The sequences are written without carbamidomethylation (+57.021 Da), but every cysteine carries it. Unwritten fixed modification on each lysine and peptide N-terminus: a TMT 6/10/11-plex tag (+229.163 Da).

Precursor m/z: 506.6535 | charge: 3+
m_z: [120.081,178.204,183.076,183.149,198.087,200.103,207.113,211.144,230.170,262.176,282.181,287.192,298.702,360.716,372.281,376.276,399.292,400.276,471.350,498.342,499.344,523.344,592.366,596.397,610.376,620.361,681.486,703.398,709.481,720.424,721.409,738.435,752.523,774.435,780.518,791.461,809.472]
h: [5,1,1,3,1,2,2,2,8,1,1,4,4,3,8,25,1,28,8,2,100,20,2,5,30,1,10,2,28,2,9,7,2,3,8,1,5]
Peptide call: GIVPLAQSFK (almost certain)
Molecular formula: C66[13C]8H122N14[15N]2O17
Monoisotopic mass: 1516.9383 Da
Intensity explained: 95%
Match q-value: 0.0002
Measured neutral mass: 1516.939 Da
Identified fragments:
120.081 immonium F
183.149 int. PL-CO
200.103 int. AQ
211.144 int. PL
230.170 cleaved tag
262.176 y2^2
282.181 int. PLA
287.192 b1
360.716 y4-H2O^2
372.281 a2
376.276 y1
400.276 b2
471.350 a3
499.344 b3
523.344 y2
592.366 y3-H2O
596.397 b4
610.376 y3
681.486 a5
709.481 b5
720.424 y4-H2O
721.409 y4-NH3
738.435 y4
752.523 a6
780.518 b6
791.461 y5-H2O
809.472 y5

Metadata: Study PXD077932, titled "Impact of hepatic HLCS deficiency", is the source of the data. Derived from Mus musculus. Experimental condition: run type: fraction series; material: liver; genotype: Hlcs floxed; time: 24 h fasted; tmt mix: eGFP-injected control and iCre-injected Hlcs liver knockout; fraction: 12. Protein cleavage by trypsin. These are HCD spectra acquired on Orbitrap Fusion Lumos.